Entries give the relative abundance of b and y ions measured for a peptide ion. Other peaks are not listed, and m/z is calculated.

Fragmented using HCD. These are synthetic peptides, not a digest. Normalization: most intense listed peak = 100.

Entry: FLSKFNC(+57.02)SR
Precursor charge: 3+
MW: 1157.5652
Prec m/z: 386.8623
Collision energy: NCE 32
mass  rel_int  assignment
175.1190  12.00  y1
261.1598  2.00  b2
262.1510  6.00  y2
406.1976  13.00  y6²⁺
422.1816  9.00  y3
449.7136  15.00  y7²⁺
476.2867  2.00  b4
506.2556  3.00  y8²⁺
536.2245  35.01  y4
683.2930  100.00  y5
811.3879  8.00  y6
898.4200  6.00  y7
//

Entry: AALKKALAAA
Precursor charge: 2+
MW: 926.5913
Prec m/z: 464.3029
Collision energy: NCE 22
mass  rel_int  assignment
143.0815  56.01  b2
161.0921  35.01  y2
232.1292  11.00  y3
256.1656  16.00  b3
348.7420  28.00  b7²⁺
384.2605  47.00  b4
393.2658  87.01  y8²⁺
419.7791  100.00  b9²⁺
428.7844  49.00  y9²⁺
512.3555  12.00  b5
544.3453  21.00  y6
583.3926  47.00  b6
672.4403  31.01  y7
696.4767  70.02  b7
767.5138  47.00  b8
785.5244  23.00  y8
//

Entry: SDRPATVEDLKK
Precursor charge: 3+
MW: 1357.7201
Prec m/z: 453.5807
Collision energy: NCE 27
mass  rel_int  assignment
147.1128  9.00  y1
194.6496  5.00  y3²⁺
203.0663  3.00  b2
252.1630  5.00  y4²⁺
264.1323  5.00  b5²⁺
275.2078  11.00  y2
314.6561  21.00  b6²⁺
316.6843  9.00  y5²⁺
359.1674  10.00  b3
364.1903  7.00  b7²⁺
366.2185  16.00  y6²⁺
388.2918  16.00  y3
416.7424  5.00  y7²⁺
428.7116  3.00  b8²⁺
500.7873  2.00  y9²⁺
503.3188  37.99  y4
527.2573  36.01  b5
578.8379  8.00  y10²⁺
606.8146  2.00  b11²⁺
628.3049  100.00  b6
632.3614  100.00  y5
636.3513  11.00  y11²⁺
727.3734  26.00  b7
731.4298  27.00  y6
832.4775  5.00  y7
856.4159  3.00  b8
903.5146  1.00  y8
971.4429  7.00  b9
1084.5270  4.00  b10
//